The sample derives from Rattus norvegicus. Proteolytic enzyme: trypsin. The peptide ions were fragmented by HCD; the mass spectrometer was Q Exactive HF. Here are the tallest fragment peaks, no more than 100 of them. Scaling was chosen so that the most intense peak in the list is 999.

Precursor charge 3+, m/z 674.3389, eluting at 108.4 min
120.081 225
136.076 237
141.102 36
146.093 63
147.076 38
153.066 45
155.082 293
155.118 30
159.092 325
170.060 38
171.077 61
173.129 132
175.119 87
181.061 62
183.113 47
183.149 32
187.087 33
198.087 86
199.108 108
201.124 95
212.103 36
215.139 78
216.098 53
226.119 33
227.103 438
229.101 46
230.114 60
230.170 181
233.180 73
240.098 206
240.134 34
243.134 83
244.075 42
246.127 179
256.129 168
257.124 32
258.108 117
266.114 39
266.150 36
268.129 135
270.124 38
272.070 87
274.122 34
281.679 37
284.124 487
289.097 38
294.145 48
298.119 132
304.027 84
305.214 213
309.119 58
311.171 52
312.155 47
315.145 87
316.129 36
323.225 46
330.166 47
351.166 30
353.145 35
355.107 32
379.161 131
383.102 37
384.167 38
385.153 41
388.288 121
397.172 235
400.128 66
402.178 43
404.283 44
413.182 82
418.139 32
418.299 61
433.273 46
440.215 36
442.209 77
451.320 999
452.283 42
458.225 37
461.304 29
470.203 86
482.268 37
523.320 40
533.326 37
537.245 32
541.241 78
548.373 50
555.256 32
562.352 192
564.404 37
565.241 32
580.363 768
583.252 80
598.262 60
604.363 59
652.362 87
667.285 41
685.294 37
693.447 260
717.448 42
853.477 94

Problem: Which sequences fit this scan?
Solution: (ac)-AGPEWQSLEQC(cam)LEK(tmtpro)
Assignment confidence: almost certain, 99%
Not ruled out: none

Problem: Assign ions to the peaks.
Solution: b2-H2O 153.066; W immonium 159.092; b2 171.077; a3 240.134; int(GPE-H2O) 266.114; b3 268.129; y2-H2O++ 281.679; int(GPE) 284.124; whole tag 305.214; int(SLE-H2O) 312.155; int(SLE) 330.166; b4-H2O 379.161; int(WQS-H2O) 384.167; b4 397.172; int(EQC(cam)-H2O) 400.128; int(WQS) 402.178; int(PEW) 413.182; int(EQC(cam)) 418.139; y1 451.320; int(QSLE) 458.225; int(GPEW) 470.203; y5-H2O++ 482.268; int(PEWQ) 541.241; a5 555.256; y2-H2O 562.352; b5-H2O 565.241; y2 580.363; b5 583.252; y3 693.447; y4 853.477

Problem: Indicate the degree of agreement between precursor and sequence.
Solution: The calculated value is m/z 674.3372, and the resulting error is +2.6 ppm.